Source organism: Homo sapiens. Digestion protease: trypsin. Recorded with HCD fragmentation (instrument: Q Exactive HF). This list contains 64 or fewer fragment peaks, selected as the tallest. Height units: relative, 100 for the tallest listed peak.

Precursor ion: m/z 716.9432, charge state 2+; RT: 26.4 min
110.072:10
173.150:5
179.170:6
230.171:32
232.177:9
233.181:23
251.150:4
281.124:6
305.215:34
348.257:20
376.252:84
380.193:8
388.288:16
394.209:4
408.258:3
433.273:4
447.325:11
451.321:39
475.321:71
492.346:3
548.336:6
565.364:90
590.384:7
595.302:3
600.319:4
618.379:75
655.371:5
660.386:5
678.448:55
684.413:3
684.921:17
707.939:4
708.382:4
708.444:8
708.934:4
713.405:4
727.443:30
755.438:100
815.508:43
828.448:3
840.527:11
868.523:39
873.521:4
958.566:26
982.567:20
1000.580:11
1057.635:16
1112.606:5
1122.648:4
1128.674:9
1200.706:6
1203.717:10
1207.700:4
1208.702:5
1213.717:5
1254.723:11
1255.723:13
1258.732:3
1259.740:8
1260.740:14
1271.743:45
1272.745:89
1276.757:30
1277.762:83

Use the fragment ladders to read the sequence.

The precursor at m/z 716.9432 with charge 2+ has a neutral mass of 1431.872 Da.

y series | from C-terminus | start H2O + H+ (19.018):
y1 451.321: +432.303 = K(+304.21)
y2 565.364: +114.043 = N
y3 678.448: +113.084 = L/I
y4 815.508: +137.060 = H
y5 958.566: +143.058 = E(+14.02)
y6 1057.635: +99.069 = V
MH+ - last y ion: 375.24 = A with the terminal +304.21

b ions: N-terminus first, starting mass one proton (1.007):
b1 376.252: +375.245 = A with the terminal +304.21
b2 475.321: +99.069 = V
b3 618.379: +143.058 = E(+14.02)
b4 755.438: +137.059 = H
b5 868.523: +113.085 = L/I
b6 982.567: +114.044 = N
Whole peptide (MH+, less water) minus the last b ion: 432.30 = K(+304.21)

Record: peptide (tmtpro)-AVE(me)HINK(tmtpro), matched; mass 1431.869 Da, calculated. Caveat: nothing in these steps tells L from I.

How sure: strong
Fragment matches: b(4) at 755.438; y(2) at 565.364; b(1) at 376.252; b(3) at 618.379; b(2) at 475.321; y(3) at 678.448; y(4) at 815.508; y(1) at 451.321; b(5) at 868.523; intact tag at 305.215; a(4) at 727.443; y(5) at 958.566; b(6) at 982.567; a(1) at 348.257; y(6) at 1057.635; a(5) at 840.527; a(2) at 447.325; H immonium at 110.072; internal VE(me)H at 380.193; a(3) at 590.384; y(2)-NH3 at 548.336; internal E(me)H at 281.124; internal HI at 251.150; internal E(me)HI at 394.209; p-H2O 2+ at 707.939; y(4) 2+ at 408.258